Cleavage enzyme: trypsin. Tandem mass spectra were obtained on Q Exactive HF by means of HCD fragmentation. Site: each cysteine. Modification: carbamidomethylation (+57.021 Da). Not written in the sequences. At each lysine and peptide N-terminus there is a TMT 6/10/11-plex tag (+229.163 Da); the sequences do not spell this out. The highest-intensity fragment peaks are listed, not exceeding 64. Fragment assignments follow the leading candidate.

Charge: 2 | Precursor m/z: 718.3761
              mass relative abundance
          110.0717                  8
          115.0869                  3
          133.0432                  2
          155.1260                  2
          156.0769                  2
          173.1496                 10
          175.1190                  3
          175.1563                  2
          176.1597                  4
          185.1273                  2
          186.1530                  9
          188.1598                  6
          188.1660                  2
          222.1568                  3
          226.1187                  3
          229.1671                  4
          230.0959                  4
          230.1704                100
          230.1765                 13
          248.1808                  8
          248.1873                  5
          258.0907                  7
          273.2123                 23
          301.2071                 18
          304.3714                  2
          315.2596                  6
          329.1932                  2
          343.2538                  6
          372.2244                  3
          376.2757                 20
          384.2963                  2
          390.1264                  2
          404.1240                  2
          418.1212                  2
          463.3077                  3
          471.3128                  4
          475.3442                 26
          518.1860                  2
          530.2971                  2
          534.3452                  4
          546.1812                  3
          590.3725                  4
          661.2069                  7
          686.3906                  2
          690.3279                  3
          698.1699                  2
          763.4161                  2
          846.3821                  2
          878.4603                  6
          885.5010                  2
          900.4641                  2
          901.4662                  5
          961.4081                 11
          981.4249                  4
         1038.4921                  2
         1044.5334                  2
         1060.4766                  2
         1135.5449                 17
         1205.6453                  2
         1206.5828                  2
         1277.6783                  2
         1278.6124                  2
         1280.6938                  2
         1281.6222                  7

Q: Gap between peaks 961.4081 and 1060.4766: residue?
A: Observed difference: 99.0685. Matching residue: valine (V). Residue mass: 99.0684.

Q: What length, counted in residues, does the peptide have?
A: Peptide length = 9 residues.

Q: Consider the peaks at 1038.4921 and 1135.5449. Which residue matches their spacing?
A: Observed 97.0528, residue mass 97.0528, matched to proline (P).

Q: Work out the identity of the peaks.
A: 376.2757 is y1, 475.3442 is y2, 590.3725 is y3, 878.4603 is y6, 1038.4921 is y7, 1135.5449 is y8, 301.2071 is b1, 846.3821 is b6, 961.4081 is b7, 1060.4766 is b8, 273.2123 is a1, 530.2971 is a3, 404.1240 is int. CGAD, 418.1212 is int. PCC, 546.1812 is int. PCCGA, 661.2069 is int. PCCGAD, 133.0432 is Imm-C(cam), 230.1704 is cleaved tag

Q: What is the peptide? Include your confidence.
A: {"APCCGADVK": 0.99}